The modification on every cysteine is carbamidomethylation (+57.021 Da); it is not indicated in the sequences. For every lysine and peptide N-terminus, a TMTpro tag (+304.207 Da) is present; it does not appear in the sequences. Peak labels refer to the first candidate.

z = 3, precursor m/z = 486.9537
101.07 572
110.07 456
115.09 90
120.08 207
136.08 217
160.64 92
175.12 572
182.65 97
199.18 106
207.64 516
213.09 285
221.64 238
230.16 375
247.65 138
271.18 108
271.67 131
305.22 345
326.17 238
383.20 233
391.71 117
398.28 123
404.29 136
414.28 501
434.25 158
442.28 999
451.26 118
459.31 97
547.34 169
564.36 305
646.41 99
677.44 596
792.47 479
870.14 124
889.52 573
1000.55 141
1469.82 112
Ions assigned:
y1: 175.12
y4: 564.36
y5: 677.44
y6: 792.47
y7: 889.52
b1: 442.28
b1^2: 221.64
b4^2: 391.71
y2-17: 271.18
y3-17: 434.25
y8-17: 1000.55
b4-17^2: 383.20
a1: 414.28
int PD: 213.09
int PDL: 326.17
imm(Q): 101.07
imm(H): 110.07
imm(Y): 136.08
tag ion: 305.22
Best candidate: HQPDLIYLR
Match probability: 99%
Modifications: only the fixed ones
Elemental formula: C61[13C]7H108N16[15N]2O17
Error: +5.3 ppm
Share of listed intensity explained: 72%
From protein: Sodium bicarbonate cotransporter 3 (Slc4a7, Q8BTY2)
Residues: 851-859
Protein's organism: Mus musculus
Residues the ladder does not order: I6-L8

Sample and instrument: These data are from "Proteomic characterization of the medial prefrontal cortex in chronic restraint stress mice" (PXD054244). Organism: Mus musculus. Chronic restraint stress was used to model depression in mice, and proteins of the medial prefrontal cortex were compared between stressed and control mice by TMT-labelled quantitative proteomics. Differential proteins were analysed for functional enrichment, pointing to synaptic function, autophagy and Wnt2b/beta-catenin signalling. Digestion: trypsin. Which instrument? Orbitrap Fusion Lumos.